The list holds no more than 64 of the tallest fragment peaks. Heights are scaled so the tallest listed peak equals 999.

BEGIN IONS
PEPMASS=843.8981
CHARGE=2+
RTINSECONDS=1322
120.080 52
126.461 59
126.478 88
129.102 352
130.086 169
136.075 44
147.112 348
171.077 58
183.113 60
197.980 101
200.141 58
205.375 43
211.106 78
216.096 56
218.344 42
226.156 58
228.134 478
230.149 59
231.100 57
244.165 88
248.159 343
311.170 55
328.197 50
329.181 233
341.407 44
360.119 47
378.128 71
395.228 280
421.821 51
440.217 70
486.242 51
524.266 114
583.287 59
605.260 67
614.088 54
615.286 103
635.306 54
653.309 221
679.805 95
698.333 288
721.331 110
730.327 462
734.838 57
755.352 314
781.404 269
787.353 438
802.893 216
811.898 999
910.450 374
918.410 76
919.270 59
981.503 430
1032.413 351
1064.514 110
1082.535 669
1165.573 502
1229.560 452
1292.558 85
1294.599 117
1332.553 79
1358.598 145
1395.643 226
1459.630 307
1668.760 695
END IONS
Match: INTEM[Oxidation]TAEKEEFTK
Assignment confidence: 99%
Not ruled out: n/a
Formula: C71H115N17O28S
Precursor mass error: -0.1 ppm
Share of listed intensity explained: 77%
Bond coverage: 13 of 13
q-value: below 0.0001
Protein: arginine--tRNA ligase (SMACR_08028, A0A8S8ZRE2)
Protein positions: 330-343
Protein's organism: Sordaria macrospora
Observed mass: 1685.782 Da
Marked peaks: 811.90 = p-CH4SO²⁺; 1082.54 = y9; 1165.57 = y10-CH4SO; 228.13 = b2; 730.33 = y12²⁺; 1229.56 = y10; 787.35 = y13²⁺; 981.50 = y8; 910.45 = y7; 129.10 = y1-H2O; 147.11 = y1; 248.16 = y2; 755.35 = y13-CH4SO²⁺; 1459.63 = y12; 698.33 = y12-CH4SO²⁺; 395.23 = y3; 781.40 = y6; 329.18 = b3; 653.31 = y5; 130.09 = y1-NH3; 1358.60 = y11; 524.27 = y4; 721.33 = y12-H2O²⁺; 1064.51 = y9-H2O; 615.29 = y10²⁺; 679.81 = y11²⁺; 1292.56 = b11; 211.11 = b2-NH3; 378.13 = internal-TEM[Oxidation]; 440.22 = b4-H2O; 605.26 = b5; 583.29 = y10-CH4SO²⁺; 230.15 = y2-H2O; 200.14 = a2; 216.10 = internal-NT; 311.17 = b3-H2O; 635.31 = y5-H2O; 120.08 = immonium F; 360.12 = internal-TEM[Oxidation]-H2O

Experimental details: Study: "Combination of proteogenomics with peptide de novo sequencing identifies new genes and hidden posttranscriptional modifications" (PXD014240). The sample material stems from Sordaria macrospora. Digestion was done with trypsin.